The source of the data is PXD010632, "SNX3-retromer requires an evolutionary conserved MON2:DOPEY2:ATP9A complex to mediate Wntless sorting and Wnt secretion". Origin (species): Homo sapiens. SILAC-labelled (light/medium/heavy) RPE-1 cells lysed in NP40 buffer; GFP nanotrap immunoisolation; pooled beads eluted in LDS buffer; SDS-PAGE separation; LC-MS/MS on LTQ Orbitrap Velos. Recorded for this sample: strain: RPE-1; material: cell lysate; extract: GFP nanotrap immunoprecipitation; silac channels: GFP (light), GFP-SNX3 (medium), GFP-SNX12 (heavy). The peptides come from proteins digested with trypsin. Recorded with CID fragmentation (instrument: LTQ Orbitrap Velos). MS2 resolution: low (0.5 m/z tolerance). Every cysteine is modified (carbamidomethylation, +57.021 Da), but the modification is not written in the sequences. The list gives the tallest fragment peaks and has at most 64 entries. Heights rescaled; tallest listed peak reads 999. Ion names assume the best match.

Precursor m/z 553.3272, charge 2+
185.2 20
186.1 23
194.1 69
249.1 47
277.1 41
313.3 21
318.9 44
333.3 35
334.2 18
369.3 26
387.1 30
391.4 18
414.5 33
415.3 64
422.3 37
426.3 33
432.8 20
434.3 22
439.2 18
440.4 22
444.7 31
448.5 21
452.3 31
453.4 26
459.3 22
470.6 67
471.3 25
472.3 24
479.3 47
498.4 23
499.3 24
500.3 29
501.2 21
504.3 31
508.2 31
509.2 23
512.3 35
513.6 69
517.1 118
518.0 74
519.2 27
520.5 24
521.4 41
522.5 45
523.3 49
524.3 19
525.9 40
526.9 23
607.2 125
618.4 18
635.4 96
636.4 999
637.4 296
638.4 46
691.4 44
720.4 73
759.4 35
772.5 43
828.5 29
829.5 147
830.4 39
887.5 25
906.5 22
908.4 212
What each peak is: a2 249.1; b2 277.1; y2 313.3; y3 426.3; y5-H2O 618.4; y5 636.4; y5 13C 637.4; y6 772.5; y7 829.5; y7 13C 830.4
Interpretation: FEGK[Label:13C(6)15N(2)]PLLQR[Label:13C(6)15N(4)]
Estimated probability: 99%
Competing matches: none found
Intensity explained: 43%
Source protein: BolA-like protein 2 (BOLA2, Q9H3K6)
Protein positions: 44-52
Taxon: Homo sapiens
Order not fixed by the main ion series: F1-E2, P5-L6, Q8-R9